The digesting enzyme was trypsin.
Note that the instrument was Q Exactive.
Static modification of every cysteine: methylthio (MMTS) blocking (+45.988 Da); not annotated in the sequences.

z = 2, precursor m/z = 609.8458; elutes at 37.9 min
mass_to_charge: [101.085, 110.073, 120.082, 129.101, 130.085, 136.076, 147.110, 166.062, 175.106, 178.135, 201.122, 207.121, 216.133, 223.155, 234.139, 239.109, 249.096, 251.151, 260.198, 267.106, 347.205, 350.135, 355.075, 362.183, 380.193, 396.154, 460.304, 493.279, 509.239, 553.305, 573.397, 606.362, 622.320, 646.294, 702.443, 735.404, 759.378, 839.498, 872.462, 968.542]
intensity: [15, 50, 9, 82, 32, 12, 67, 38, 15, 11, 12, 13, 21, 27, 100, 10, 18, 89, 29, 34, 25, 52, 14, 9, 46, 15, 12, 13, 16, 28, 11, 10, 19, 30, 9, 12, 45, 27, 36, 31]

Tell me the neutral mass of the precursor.
1217.677 Da; that is (m/z − 1.00728) times 2.

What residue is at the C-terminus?
K = lysine.

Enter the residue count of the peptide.
10 residues.

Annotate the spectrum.
573.397 [y(5)] | 702.443 [y(6) +E] | 839.498 [y(7) +H] | 968.542 [y(8) +E] | 553.305 [y(9)++ +H] | 251.151 [b(2) +LH] | 380.193 [b(3) +E] | 646.294 [b(5) +HE] | 759.378 [b(6) +L] | 872.462 [b(7) +L] | 493.279 [b(8)++ +L] | 129.101 [y(1)-H2O] | 130.085 [y(1)-NH3] | 216.133 [y(2)-H2O] | 362.183 [b(3)-H2O] | 223.155 [a(2)] | 201.122 [internal-LS] | 249.096 [internal-HE-H2O] | 267.106 [internal-HE] | 396.154 [internal-EHE] | 509.239 [internal-EHEL] | 110.073 [immonium H]

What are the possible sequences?
LHEHELLLSK
Estimated confidence: very high
Lower-ranked matches: none in contention

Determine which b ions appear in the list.
b2, b3, b5, b6, b7 and b8.